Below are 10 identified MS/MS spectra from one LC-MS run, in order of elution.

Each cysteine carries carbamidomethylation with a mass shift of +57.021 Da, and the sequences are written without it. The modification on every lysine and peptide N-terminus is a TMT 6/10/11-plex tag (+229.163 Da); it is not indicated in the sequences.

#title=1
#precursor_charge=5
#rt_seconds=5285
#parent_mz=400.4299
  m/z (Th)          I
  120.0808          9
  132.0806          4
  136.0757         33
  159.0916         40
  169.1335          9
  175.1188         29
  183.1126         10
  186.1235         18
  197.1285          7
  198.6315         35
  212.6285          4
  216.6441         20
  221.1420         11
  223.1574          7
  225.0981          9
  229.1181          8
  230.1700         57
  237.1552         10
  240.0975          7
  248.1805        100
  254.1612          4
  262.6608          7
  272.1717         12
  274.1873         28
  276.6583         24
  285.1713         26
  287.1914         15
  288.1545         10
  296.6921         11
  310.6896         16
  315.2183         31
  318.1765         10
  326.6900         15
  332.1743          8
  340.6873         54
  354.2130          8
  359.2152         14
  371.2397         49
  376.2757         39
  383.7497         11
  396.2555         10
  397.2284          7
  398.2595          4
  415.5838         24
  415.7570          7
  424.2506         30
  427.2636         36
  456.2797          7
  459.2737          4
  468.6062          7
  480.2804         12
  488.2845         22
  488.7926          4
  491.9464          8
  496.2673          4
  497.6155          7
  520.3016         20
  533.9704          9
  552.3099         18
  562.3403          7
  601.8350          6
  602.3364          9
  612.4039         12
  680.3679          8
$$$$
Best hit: GHQQLYWSHPRK isolated at M+3
ID confidence: very high, 99%
Chemical formula: C86[13C]8H141N25[15N]2O21; Precursor neutral mass: 1997.113 Da (M+3 peak)
Ions assigned: 136.08 = imm Y | 159.09 = imm W | 212.63 = b2++ | 230.17 = whole tag | 276.66 = b3++ | 287.19 = b1 | 315.22 = y3++ | 332.17 = b4-NH3++ | 340.69 = b4++ | 376.28 = y1 | 383.75 = y4++ | 396.26 = a2 | 397.23 = b5++ | 424.25 = b2 | 427.26 = y5++ | 520.30 = y6++ | 552.31 = b3 | 601.84 = y7++ | 602.34 = y7++ isotope | 612.40 = y3-NH3 | 680.37 = b4

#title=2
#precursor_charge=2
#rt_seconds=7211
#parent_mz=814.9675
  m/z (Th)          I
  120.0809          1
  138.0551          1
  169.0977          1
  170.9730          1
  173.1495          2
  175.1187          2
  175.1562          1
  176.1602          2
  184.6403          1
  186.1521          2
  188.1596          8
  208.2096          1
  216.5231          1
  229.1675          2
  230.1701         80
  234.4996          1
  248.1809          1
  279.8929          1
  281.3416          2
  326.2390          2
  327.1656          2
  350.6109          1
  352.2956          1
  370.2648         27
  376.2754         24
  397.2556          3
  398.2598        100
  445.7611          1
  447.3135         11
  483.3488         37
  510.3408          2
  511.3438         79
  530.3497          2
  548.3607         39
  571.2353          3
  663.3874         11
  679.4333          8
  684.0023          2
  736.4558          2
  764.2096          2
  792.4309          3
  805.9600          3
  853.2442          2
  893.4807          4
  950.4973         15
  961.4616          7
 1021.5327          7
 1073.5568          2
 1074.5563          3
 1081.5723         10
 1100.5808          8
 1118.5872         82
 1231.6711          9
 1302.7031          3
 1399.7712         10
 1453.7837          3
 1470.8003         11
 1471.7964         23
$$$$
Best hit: PALPAGTEDTAK
ID confidence: very high, 99%
Chemical formula: C66[13C]8H123N15[15N]2O23; Mass error: +1.1 ppm; Precursor neutral mass: 1627.920 Da
Ions assigned: 169.10 = int. PA | 230.17 = whole tag | 327.17 = int. PAGT | 370.26 = a2 | 376.28 = y1 | 398.26 = b2 | 447.31 = y2 | 483.35 = a3 | 511.34 = b3 | 530.35 = y3-H2O | 548.36 = y3 | 571.24 = int. PAGTED | 663.39 = y4 | 679.43 = b5 | 736.46 = b6 | 792.43 = y5 | 805.96 = prec-H2O++ | 893.48 = y6 | 950.50 = y7 | 1021.53 = y8 | 1081.57 = b9 | 1100.58 = y9-H2O | 1118.59 = y9 | 1231.67 = y10 | 1302.70 = y11

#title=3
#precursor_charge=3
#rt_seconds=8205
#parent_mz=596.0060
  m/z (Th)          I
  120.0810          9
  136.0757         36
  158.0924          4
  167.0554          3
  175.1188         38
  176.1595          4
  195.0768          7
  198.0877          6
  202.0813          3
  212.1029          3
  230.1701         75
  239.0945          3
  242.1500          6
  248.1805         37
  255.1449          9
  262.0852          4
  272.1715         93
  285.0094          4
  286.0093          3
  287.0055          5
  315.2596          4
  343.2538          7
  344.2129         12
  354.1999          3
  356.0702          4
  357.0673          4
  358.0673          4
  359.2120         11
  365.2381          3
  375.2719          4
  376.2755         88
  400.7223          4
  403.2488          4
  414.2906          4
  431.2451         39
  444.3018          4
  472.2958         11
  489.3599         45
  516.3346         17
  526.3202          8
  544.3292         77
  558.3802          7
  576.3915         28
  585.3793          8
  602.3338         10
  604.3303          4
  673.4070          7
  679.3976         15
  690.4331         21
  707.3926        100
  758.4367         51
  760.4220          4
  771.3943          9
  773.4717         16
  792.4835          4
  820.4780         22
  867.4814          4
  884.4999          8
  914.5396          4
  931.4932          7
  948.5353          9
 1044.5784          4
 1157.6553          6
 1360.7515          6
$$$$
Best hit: NSLYLQM(ox)NSLK isolated at M+1
ID confidence: very high, 99%
Chemical formula: C73[13C]8H135N17[15N]2O23S; Precursor neutral mass: 1784.996 Da (M+1 peak)
Ions assigned: 136.08 = imm Y | 202.08 = int. NS | 230.17 = whole tag | 242.15 = int. LQ | 262.09 = int. M(ox)N | 344.21 = b1 | 376.28 = y1 | 403.25 = a2 | 431.25 = b2 | 489.36 = y2 | 516.33 = a3 | 526.32 = b3-H2O | 544.33 = b3 | 558.38 = y3-H2O | 576.39 = y3 | 673.41 = y4-NH3 | 679.40 = a4 | 690.43 = y4 | 707.39 = b4 | 773.47 = y5-CH4SO | 792.48 = a5 | 820.48 = b5 | 948.54 = b6

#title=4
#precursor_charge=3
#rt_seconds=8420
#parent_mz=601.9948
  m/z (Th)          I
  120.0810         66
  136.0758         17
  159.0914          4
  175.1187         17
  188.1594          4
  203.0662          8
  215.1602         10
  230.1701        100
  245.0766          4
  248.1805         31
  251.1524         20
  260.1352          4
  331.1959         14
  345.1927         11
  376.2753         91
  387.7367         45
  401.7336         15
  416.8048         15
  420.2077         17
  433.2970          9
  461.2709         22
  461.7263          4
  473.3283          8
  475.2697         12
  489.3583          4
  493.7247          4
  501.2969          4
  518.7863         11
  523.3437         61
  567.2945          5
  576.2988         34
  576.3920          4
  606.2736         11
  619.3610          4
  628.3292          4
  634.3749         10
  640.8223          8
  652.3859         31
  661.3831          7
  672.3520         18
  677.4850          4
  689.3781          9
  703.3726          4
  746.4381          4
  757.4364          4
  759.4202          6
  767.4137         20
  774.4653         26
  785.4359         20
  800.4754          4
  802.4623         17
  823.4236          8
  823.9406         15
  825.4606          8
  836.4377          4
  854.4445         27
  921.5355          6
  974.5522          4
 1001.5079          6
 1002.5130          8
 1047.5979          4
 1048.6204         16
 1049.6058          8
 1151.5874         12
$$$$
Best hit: RDTSLFSDEFK isolated at M+1
ID confidence: very high, 99%
Chemical formula: C75[13C]8H129N17[15N]2O25; Precursor neutral mass: 1802.963 Da (M+1 peak)
Ions assigned: 120.08 = imm F | 203.07 = int. SD | 230.17 = whole tag | 245.08 = int. DE | 251.15 = b2++ | 345.19 = b4++ | 376.28 = y1 | 401.73 = b5++ | 475.27 = b6++ | 501.30 = b2 | 518.79 = b7++ | 523.34 = y2 | 567.29 = b8-H2O++ | 576.30 = b8++ | 634.37 = y3-H2O | 640.82 = b9++ | 652.39 = y3 | 661.38 = a4 | 672.35 = b4-NH3 | 689.38 = b4 | 767.41 = y4 | 774.47 = a5 | 785.44 = b5-NH3 | 802.46 = b5 | 836.44 = y5-H2O | 854.44 = y5 | 1001.51 = y6 | 1002.51 = y6 isotope | 1151.59 = b8

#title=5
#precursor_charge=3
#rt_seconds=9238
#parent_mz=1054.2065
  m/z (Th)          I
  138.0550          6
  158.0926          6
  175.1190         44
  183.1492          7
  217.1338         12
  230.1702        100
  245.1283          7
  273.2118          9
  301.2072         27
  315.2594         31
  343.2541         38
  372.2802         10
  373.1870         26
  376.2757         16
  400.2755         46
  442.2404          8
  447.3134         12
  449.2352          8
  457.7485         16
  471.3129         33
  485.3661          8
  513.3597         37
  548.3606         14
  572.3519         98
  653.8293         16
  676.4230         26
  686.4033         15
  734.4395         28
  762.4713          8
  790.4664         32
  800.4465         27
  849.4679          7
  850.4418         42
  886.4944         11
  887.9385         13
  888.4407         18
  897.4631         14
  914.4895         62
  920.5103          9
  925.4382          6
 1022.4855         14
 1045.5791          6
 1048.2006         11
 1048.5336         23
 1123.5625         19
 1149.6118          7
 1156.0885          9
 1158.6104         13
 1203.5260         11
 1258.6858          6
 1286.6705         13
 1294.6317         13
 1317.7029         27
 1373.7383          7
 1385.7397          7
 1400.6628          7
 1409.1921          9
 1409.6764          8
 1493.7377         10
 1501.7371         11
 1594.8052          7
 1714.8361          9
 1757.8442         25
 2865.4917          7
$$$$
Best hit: IQTNNNPFQVPIEEQRGDYDLNAVR isolated at M+1
ID confidence: very high, 99%
Chemical formula: C134[13C]4H216N39[15N]O45; Precursor neutral mass: 3159.598 Da (M+1 peak)
Ions assigned: 158.09 = y1-NH3 | 175.12 = y1 | 217.13 = int. PF-CO | 230.17 = whole tag | 245.13 = int. PF | 315.26 = a1 | 343.25 = b1 | 373.19 = int. PFQ | 442.24 = y4-NH3 | 471.31 = b2 | 653.83 = y11++ | 686.40 = b4 | 800.45 = b5 | 850.44 = y7 | 886.49 = a6 | 887.94 = y15++ | 888.44 = y15++ isotope | 897.46 = b6-NH3 | 914.49 = b6 | 1022.49 = y9 | 1048.20 = prec-NH3+++ | 1048.53 = prec-NH3+++ isotope | 1123.56 = y19++ | 1158.61 = b8 | 1286.67 = b9 | 1294.63 = b20++ | 1385.74 = b10 | 1400.66 = y24-NH3++ | 1409.19 = y24++ | 1757.84 = y15-NH3

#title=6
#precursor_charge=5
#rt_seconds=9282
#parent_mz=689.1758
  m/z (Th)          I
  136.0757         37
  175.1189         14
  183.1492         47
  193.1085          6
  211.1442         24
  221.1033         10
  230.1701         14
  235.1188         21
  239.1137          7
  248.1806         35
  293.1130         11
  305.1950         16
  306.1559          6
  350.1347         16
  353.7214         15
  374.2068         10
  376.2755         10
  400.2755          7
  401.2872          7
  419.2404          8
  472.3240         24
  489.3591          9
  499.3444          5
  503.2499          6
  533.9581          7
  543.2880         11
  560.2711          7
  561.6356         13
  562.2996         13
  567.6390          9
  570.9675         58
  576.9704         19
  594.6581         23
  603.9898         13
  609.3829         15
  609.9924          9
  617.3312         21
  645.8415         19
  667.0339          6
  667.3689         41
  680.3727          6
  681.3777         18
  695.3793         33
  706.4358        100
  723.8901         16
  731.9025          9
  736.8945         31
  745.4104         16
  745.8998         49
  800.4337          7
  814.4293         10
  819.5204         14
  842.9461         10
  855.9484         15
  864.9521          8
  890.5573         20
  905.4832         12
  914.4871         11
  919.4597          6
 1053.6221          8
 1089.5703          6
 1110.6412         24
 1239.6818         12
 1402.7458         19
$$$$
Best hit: TTGIVM(ox)DSGDGVTHIVPIYEGYALPHAILR isolated at M+1
ID confidence: high, 85%
Could also be: TTGIVMDSGDGVTHIVP(ox)IYEGYALPHAILR isolated at M+1 [very low, 5%]
Chemical formula: C152[13C]4H247N38[15N]O46S; Precursor neutral mass: 3440.843 Da (M+1 peak)
Ions assigned, assuming the first: 136.08 = imm Y | 175.12 = y1 | 230.17 = whole tag | 305.20 = y5++ | 306.16 = int. PHA | 350.13 = int. YEG | 353.72 = y6++ | 374.21 = int. PIY | 401.29 = y3 | 419.24 = int. ALPH | 472.32 = y4 | 503.25 = int. PIYE | 560.27 = int. PIYEG | 609.38 = y5 | 706.44 = y6 | 819.52 = y7 | 890.56 = y8 | 1053.62 = y9 | 1089.57 = b29+++ | 1110.64 = y10 | 1239.68 = y11 | 1402.75 = y12

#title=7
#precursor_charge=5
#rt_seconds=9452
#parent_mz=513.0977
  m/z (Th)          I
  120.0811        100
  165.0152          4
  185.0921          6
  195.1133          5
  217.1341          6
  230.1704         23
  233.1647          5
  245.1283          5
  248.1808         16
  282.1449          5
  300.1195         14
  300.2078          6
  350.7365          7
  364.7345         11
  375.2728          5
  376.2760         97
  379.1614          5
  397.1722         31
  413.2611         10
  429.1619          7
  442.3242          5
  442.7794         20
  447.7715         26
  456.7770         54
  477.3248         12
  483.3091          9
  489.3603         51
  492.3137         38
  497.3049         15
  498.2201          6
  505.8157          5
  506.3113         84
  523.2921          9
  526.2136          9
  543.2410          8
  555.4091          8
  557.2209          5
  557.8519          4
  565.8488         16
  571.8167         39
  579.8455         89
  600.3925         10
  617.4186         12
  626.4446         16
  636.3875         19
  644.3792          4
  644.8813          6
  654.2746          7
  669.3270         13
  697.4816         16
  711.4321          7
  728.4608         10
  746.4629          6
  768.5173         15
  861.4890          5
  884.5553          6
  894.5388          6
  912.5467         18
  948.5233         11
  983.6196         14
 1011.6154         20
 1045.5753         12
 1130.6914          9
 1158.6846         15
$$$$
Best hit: RTVAAPSVFIFPPSDEQLK isolated at M+1
ID confidence: very high, 99%
Chemical formula: C113[13C]8H192N26[15N]2O32; Precursor neutral mass: 2560.452 Da (M+1 peak)
Ions assigned: 120.08 = imm F | 185.09 = int. PS | 195.11 = int. PP | 217.13 = int. FP-CO | 230.17 = whole tag | 245.13 = int. FP | 282.14 = int. PPS | 300.12 = int. PSD | 364.73 = b5++ | 376.28 = y1 | 397.17 = int. PPSD | 413.26 = b6++ | 429.16 = int. PSDE | 447.77 = b7-H2O++ | 456.78 = b7++ | 489.36 = y2 | 497.30 = b8-H2O++ | 506.31 = b8++ | 523.29 = y7++ | 526.21 = int. PPSDE | 557.22 = int. PSDEQ | 571.82 = y8++ | 579.85 = b9++ | 600.39 = y3-NH3 | 617.42 = y3 | 636.39 = b10++ | 654.27 = int. PPSDEQ | 711.43 = b5-NH3 | 728.46 = b5 | 746.46 = y4 | 861.49 = y5 | 884.56 = a7 | 894.54 = b7-H2O | 912.55 = b7 | 948.52 = y6 | 983.62 = a8 | 1011.62 = b8 | 1045.58 = y7 | 1130.69 = a9 | 1158.68 = b9

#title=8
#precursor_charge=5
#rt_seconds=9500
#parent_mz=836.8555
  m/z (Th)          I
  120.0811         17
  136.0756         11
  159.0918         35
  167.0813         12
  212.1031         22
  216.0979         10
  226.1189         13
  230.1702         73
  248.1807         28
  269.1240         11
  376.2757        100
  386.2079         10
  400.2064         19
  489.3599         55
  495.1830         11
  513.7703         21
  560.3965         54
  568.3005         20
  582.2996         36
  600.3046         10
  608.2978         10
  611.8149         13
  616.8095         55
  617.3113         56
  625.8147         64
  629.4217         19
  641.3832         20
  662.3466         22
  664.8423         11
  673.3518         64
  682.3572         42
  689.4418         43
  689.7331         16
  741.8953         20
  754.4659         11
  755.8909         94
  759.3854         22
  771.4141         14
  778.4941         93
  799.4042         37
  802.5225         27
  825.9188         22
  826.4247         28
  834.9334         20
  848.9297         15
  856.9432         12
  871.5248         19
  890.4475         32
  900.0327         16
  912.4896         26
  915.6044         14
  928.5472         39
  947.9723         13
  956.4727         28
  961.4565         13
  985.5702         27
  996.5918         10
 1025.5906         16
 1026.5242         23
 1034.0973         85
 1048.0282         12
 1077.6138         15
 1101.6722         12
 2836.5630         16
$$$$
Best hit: FNGGGHINHSIFWTNLSPNGGGEPKGELLEAIK isolated at M+2
ID confidence: very high, 99%
Chemical formula: C181[13C]12H296N47[15N]3O53; Precursor neutral mass: 4179.241 Da (M+2 peak)
Ions assigned: 120.08 = imm F | 159.09 = imm W | 212.10 = int. PN | 216.10 = int. TN | 230.17 = whole tag | 269.12 = int. PNG | 376.28 = y1 | 400.21 = b6++ | 489.36 = y2 | 513.77 = b8++ | 560.40 = y3 | 582.30 = b9++ | 616.81 = b10-H2O++ | 617.31 = b10-H2O++ isotope | 625.81 = b10++ | 641.38 = int. GEPK | 662.35 = b5 | 673.35 = b11-H2O++ | 682.36 = b11++ | 689.44 = y4 | 689.73 = y16+++ | 754.47 = int. PKGEL | 755.89 = b12++ | 771.41 = a6 | 778.49 = y10++ | 799.40 = b6 | 802.52 = y5 | 848.93 = b13++ | 871.52 = y12++ | 890.45 = b14-H2O++ | 900.03 = y13++ | 912.49 = b7 | 915.60 = y6 | 928.55 = y14++ | 956.47 = b15++ | 985.57 = y15++ | 1025.59 = y16-NH3++ | 1026.52 = b8 | 1034.10 = y16++ | 1048.03 = b17-NH3++ | 1077.61 = y17++ | 1101.67 = y8

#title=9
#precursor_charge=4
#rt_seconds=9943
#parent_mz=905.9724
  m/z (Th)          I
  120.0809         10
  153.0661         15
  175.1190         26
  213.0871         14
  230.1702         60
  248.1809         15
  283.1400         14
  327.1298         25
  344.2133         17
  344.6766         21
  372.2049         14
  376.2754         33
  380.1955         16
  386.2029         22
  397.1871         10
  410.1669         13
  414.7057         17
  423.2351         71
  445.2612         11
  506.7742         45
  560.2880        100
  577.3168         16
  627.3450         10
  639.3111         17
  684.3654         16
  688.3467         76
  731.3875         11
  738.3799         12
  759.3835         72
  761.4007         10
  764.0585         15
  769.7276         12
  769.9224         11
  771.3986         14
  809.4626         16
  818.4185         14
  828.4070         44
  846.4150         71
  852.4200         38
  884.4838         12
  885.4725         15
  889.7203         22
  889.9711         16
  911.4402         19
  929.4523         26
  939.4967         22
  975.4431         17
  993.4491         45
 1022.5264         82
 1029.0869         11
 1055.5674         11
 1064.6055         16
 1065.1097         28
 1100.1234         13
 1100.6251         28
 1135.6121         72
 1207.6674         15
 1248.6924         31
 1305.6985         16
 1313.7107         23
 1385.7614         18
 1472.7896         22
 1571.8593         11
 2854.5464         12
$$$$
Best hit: NTDQASM(ox)PDNTAAQKVSHLLGINVTDFTR isolated at M+2
ID confidence: very high, 99%
Chemical formula: C148[13C]8H254N42[15N]2O52S; Precursor neutral mass: 3619.860 Da (M+2 peak)
Ions assigned: 120.08 = imm F | 175.12 = y1 | 213.09 = int. PD | 230.17 = whole tag | 327.13 = int. PDN | 344.21 = b1 | 423.24 = y3 | 445.26 = b2 | 560.29 = b3 | 639.31 = y5 | 688.35 = b4 | 731.39 = a5 | 738.38 = y6 | 759.38 = b5 | 818.42 = a6 | 828.41 = b6-H2O | 846.42 = b6 | 852.42 = y7 | 929.45 = b7-CH4SO | 975.44 = b7-H2O | 993.45 = b7 | 1022.53 = y9 | 1029.09 = y16++ | 1064.61 = y17++ | 1065.11 = y17++ isotope | 1100.12 = y18++ | 1100.63 = y18++ isotope | 1135.61 = y10 | 1207.67 = y20++ | 1248.69 = y11 | 1313.71 = y22++ | 1385.76 = y12 | 1472.79 = y13 | 1571.86 = y14

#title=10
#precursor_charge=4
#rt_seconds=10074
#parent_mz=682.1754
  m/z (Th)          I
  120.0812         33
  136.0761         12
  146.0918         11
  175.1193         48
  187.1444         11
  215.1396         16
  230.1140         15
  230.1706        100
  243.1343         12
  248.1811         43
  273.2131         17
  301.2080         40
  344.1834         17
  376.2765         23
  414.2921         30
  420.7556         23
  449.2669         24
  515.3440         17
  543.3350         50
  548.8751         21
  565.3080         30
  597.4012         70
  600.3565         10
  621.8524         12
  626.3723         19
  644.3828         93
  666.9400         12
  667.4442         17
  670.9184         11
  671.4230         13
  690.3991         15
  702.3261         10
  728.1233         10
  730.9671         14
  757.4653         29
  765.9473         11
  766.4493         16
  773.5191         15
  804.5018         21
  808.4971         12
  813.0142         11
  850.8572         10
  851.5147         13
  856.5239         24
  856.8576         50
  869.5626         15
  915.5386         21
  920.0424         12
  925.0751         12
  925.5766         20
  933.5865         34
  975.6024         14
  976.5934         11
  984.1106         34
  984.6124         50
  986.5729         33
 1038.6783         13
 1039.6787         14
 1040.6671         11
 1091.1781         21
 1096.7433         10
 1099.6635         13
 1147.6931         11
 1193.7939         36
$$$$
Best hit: ALETLTGALFQRPPLIAAVKR isolated at M+2
ID confidence: very high, 99%
Chemical formula: C120[13C]8H217N31[15N]2O31; Precursor neutral mass: 2724.672 Da (M+2 peak)
Ions assigned: 120.08 = imm F | 175.12 = y1 | 187.14 = int. TL-CO | 215.14 = int. TL | 230.11 = int. TGA | 230.17 = whole tag | 243.13 = int. LE | 273.21 = a1 | 301.21 = b1 | 344.18 = int. LET | 414.29 = b2 | 515.34 = a3 | 543.34 = b3 | 548.88 = y8++ | 597.40 = y9++ | 626.37 = b4-H2O | 644.38 = b4 | 666.94 = y10-NH3++ | 667.44 = y10-NH3++ isotope | 730.97 = y11-NH3++ | 757.47 = b5 | 765.95 = b12++ | 766.45 = b12++ isotope | 773.52 = y5 | 804.50 = y12-NH3++ | 808.50 = y20+++ | 813.01 = y12++ | 869.56 = y13++ | 915.54 = b7 | 925.08 = y15-NH3++ | 925.58 = y15-NH3++ isotope | 933.59 = y15++ | 975.60 = y16-NH3++ | 984.11 = y16++ | 984.61 = y16++ isotope | 986.57 = b8 | 1091.18 = y18++ | 1096.74 = y8 | 1099.66 = b9 | 1193.79 = y9

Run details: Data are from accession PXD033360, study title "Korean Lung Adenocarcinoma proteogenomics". The sample originates from Homo sapiens. The proteins underwent trypsin digestion. Instrument = Q Exactive; fragmentation = HCD.